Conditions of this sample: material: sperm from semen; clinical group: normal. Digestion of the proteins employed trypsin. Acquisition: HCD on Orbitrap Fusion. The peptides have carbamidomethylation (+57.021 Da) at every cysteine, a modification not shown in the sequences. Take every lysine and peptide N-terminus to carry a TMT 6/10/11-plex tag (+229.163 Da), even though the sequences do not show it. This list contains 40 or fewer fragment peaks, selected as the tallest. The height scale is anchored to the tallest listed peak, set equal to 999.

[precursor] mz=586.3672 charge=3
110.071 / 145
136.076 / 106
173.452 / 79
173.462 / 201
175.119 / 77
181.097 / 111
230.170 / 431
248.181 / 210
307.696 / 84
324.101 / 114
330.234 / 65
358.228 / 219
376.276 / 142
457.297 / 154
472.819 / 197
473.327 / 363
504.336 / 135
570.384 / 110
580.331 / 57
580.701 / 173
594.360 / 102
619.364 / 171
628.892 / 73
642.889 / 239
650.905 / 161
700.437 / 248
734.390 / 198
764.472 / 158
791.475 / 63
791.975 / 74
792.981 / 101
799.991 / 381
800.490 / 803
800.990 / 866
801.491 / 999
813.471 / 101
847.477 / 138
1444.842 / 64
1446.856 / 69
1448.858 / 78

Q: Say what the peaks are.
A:
tag ion: 230.170
y2: 473.327
y9(2+): 700.437
b8(2+): 642.889
b1: 358.228
y5(2+): 472.819
parent-NH3(3+): 580.701
y8(2+): 650.905
b2: 457.297
y1: 376.276
b3: 570.384
y7(2+): 594.360
b5: 813.471
a1: 330.234

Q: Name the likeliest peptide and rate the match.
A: QVINEGGKPK (high)